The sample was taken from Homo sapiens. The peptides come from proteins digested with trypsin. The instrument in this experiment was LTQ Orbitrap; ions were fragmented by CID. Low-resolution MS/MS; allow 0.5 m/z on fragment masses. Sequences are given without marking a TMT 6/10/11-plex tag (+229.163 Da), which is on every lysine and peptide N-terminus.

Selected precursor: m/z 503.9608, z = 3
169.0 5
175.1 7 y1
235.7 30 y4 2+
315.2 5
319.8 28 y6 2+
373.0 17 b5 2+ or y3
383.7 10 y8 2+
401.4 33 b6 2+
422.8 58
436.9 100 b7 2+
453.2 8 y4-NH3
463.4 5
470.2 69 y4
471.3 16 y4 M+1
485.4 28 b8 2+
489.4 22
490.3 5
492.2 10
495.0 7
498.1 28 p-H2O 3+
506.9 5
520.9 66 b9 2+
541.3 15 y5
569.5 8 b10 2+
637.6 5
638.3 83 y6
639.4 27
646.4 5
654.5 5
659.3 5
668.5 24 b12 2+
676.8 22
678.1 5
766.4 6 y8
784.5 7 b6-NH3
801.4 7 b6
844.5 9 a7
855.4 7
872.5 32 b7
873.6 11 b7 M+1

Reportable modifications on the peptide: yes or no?
No, nothing to report.

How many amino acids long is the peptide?
The peptide has 13 residues.

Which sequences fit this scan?
RGTLSGAPAPPTR
Match probability: 99%

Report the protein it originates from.
Kinesin-like protein KIFC1 (KIFC1, Q9BW19), residues 357 to 369.

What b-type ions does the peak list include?
b6, b7, b8, b9, b10 and b12.